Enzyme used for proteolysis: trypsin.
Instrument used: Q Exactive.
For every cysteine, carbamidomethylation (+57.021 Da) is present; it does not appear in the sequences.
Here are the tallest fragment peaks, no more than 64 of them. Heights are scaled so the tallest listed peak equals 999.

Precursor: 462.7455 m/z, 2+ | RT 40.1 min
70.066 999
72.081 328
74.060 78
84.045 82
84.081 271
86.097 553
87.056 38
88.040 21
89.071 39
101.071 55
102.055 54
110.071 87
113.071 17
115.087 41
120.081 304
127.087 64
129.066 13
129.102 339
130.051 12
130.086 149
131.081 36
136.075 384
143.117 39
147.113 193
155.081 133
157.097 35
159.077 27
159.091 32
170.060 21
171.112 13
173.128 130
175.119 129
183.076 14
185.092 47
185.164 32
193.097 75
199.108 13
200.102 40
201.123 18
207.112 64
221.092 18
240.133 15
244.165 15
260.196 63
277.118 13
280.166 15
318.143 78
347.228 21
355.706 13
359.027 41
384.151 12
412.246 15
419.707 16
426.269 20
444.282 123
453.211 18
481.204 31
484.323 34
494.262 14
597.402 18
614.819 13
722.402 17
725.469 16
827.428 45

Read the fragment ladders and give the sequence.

Precursor neutral mass is 923.476 Da (m/z 462.7455, charge state 2+).

Series: y; read from: C-terminus; start: water plus a proton (19.018):
y1 147.113: +128.095 = K
y2 260.196: +113.083 = L/I
y3 347.228: +87.032 = S
y4 444.282: +97.054 = P
y? 827.428: +383.146 = a gap that this step does not resolve
From: last y ion; to: whole peptide (MH+); difference: 97.06 = P

b series from the N-terminal end, starting value H+ (1.007):
b2 155.081: +154.074 = a mass that would fit G + P
b3 318.143: +163.062 = Y
b4 481.204: +163.061 = Y

Across the two ladders, b 155.081 to the complement of y 827.428: 57.02 = G

The assignment is PGYYPSLK, and calculation gives its mass as 923.475 Da. These steps cannot tell L from I.

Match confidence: 99%
Peaks accounted for: 147.113: y1, 260.196: y2, 347.228: y3, 444.282: y4, 827.428: y7, 155.081: b2, 318.143: b3, 481.204: b4, 129.102: y1-H2O, 130.086: y1-NH3, 426.269: y4-H2O, 127.087: a2, 453.211: a4, 157.097: int. PS-CO, 173.128: int. SL-CO, 185.092: int. PS, 193.097: int. GY-CO, 201.123: int. SL, 221.092: int. GY, 70.066: P immonium, 84.081: K-NH3 immonium, 86.097: L/I immonium, 136.075: Y immonium